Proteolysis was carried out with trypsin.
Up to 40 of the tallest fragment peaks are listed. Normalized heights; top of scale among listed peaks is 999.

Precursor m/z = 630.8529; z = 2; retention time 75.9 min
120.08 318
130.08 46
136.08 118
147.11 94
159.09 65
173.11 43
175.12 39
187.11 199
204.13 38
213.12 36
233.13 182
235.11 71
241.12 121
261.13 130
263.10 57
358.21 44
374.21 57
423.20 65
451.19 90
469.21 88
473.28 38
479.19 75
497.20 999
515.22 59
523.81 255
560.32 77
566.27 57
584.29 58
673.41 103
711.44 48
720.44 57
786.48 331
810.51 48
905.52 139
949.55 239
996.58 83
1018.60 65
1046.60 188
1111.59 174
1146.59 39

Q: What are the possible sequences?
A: DVPYLINWLK
Match probability: 99%

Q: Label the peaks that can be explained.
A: 136.08 is imm Y, 147.11 is y1, 187.11 is a2, 374.21 is internal PYL, 523.81 is y8^2+, 560.32 is y4, 673.41 is y5, 786.48 is y6, 949.55 is y7, 1046.60 is y8

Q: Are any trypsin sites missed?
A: No missed cleavages.

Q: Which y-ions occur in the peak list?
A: y1, y4, y5, y6, y7 and y8.

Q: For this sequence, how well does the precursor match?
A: Theoretical m/z 630.8530; mass error -0.1 ppm.

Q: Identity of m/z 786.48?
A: m/z 786.48, ion y6, the last 6 residues (LINWLK), charge 1+.